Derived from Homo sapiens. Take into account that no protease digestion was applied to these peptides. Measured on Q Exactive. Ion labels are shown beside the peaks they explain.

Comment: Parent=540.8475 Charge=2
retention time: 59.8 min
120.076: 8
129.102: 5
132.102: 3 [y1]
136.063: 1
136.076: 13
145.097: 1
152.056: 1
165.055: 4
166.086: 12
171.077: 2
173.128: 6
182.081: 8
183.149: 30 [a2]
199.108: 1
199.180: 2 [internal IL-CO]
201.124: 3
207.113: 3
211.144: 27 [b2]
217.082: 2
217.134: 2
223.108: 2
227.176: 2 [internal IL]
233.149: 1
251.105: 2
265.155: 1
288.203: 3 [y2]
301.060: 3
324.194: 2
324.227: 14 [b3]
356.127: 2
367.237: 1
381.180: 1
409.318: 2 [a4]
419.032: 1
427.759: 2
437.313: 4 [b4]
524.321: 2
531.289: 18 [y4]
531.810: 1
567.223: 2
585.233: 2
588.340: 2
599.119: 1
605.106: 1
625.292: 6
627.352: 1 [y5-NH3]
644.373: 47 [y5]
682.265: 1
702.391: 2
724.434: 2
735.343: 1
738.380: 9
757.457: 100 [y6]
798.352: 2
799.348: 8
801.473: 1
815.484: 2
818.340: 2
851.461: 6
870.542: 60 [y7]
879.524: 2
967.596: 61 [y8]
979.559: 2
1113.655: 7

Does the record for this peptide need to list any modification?
No modifications to list.

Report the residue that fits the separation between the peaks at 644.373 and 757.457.
The gap is 113.084, which matches leucine or isoleucine (L/I), residue mass 113.084.

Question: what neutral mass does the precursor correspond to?
First m/z − 1.00728, then × 2: 1079.680 Da.

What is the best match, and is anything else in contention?
LPILLNERL
Confidence: 98%

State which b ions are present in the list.
b2, b3 and b4.

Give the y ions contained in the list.
y1, y2, y4, y5, y6, y7 and y8.